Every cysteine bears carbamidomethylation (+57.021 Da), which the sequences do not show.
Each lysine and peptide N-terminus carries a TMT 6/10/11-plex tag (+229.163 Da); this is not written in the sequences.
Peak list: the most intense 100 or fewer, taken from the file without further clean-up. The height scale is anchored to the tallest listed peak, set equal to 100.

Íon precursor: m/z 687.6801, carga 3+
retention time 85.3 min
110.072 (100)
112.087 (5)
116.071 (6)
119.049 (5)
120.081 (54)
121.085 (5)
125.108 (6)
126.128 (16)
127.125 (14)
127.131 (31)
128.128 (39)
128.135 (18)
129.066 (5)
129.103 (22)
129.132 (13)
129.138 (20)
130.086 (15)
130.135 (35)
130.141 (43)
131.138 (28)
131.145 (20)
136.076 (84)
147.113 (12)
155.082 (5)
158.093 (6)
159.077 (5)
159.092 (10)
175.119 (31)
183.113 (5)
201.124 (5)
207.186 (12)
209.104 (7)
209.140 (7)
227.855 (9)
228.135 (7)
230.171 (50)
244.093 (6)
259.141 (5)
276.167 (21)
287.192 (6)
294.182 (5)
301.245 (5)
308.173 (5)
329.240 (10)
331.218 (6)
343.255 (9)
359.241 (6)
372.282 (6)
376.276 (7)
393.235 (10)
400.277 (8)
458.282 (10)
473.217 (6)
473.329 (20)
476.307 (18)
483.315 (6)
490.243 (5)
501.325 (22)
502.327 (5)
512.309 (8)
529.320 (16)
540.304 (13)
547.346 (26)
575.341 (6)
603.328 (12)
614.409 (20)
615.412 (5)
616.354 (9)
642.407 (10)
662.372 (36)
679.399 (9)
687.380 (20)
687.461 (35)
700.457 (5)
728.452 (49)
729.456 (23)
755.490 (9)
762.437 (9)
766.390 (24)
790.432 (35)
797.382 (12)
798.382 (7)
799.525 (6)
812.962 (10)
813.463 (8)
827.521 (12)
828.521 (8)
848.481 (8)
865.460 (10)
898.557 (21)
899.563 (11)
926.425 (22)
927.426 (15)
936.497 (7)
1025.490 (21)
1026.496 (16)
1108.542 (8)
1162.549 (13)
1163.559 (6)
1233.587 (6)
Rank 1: VFADQYGDAVYLWER
Reliability: very high
Modified residues: only the fixed ones | Formula: C94[13C]4H138N21[15N]O27 | Precursor mass error: -1.0 ppm | Bonds covered: 12 of 14 | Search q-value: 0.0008 | Protein's organism: Drosophila melanogaster | Measured neutral mass: 2060.018 Da
Peak assignments: 136.076 Imm-Y, 120.081 Imm-F, 230.171 intact tag, 130.141 tag reporter, 128.128 tag reporter, 662.372 b4, 790.432 b5, 130.135 tag reporter, 175.119 y1, 127.131 tag reporter, 131.138 tag reporter, 547.346 b3, 766.390 y5, 129.138 tag reporter, 131.145 tag reporter, 476.307 b2, 128.135 tag reporter, 126.128 tag reporter, 127.125 tag reporter, 129.132 tag reporter, 603.328 y4, 159.092 Imm-W, 329.240 b1, 865.460 y6, 762.437 a5, 1108.542 y9, 936.497 y7, 158.093 y1-NH3, 244.093 int(GDA), 473.217 y3-NH3, 112.087 Imm-R-NH3, 490.243 y3, 121.085 Imm-F 13C, 301.245 a1

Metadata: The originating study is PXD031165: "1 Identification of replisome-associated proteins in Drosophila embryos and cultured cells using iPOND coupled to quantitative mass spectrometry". The sample derives from Drosophila melanogaster. Conditions of this sample: extract: iPOND streptavidin pull-down of EdU-labelled nascent chromatin; multiplexed conditions: EdU pulse and thymidine chase replicates. The protein sample was treated with trypsin for digestion. Fragmentation mode: HCD.